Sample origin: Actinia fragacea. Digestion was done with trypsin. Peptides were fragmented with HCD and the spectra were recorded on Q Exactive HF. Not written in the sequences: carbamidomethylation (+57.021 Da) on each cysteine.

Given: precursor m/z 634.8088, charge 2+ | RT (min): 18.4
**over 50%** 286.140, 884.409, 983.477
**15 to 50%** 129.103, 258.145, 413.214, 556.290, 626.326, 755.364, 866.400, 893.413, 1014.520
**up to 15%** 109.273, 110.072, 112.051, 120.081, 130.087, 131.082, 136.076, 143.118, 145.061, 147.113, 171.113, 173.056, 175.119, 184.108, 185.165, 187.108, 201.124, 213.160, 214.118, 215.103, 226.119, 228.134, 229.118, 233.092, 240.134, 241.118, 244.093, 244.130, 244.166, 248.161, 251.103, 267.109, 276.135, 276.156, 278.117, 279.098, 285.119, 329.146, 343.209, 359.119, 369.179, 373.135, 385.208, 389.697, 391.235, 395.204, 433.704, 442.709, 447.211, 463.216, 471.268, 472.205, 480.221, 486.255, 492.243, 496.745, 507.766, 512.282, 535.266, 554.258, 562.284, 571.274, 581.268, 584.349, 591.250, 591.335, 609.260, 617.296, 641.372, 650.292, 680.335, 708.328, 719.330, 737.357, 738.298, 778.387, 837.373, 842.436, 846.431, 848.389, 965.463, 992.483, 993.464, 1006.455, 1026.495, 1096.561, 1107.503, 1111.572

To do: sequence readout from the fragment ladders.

The 2+ precursor at m/z 634.8088 corresponds to a neutral mass of 1267.603 Da.

y series read C-terminus first; origin at water plus a proton (19.018):
y1 147.113: +128.095 = K
y2 276.156: +129.043 = E
y3 413.214: +137.058 = H
y4 512.282: +99.068 = V
y5 626.326: +114.044 = N
y6 755.364: +129.038 = E
y7 884.409: +129.045 = E
y8 983.477: +99.068 = V
y9 1096.561: +113.084 = L/I
Going from the last y ion to the whole peptide (MH+): 172.05 = a gap (could be D + G, in either order)

Starting from a proton (1.007), the b series reads from the N-terminus:
b2 173.056: +172.049 = a gap (could be D + G, in either order)
b3 286.140: +113.084 = L/I
b4 385.208: +99.068 = V
b(n) 993.464: +608.256 = a gap, not read here
Step from the final b ion to the whole peptide (MH+ - H2O): 257.14 = a gap (could be A + W, or E + K, or R + T, in either order)

Reading, N- to C-terminus: [gap 172.049]LVEENVHEK (unresolved stretches are given as masses). L = Leu or Ile.

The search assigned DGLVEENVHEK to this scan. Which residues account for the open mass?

- DG: calculated 172.048, observed 172.049
Peptide mass: 1267.604 Da (calculated).

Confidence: 99%
What each peak is:
147.113,y1
276.156,y2
413.214,y3
512.282,y4
626.326,y5
755.364,y6
884.409,y7
442.709,y7²⁺
983.477,y8
492.243,y8²⁺
1096.561,y9
173.056,b2
286.140,b3
385.208,b4
993.464,b9
129.103,y1-H2O
130.087,y1-NH3
395.204,y3-H2O
737.357,y6-H2O
369.179,y6-H2O²⁺
866.400,y7-H2O
433.704,y7-H2O²⁺
965.463,y8-H2O
145.061,a2
258.145,a3
143.118,int. GL-CO
171.113,int. GL
185.165,int. LV-CO
201.124,int. VE-CO
213.160,int. LV
214.118,int. NV
229.118,int. VE
244.093,int. EN
267.109,int. HE
373.135,int. EEN
472.205,int. VEEN
480.221,int. ENVH
110.072,immonium H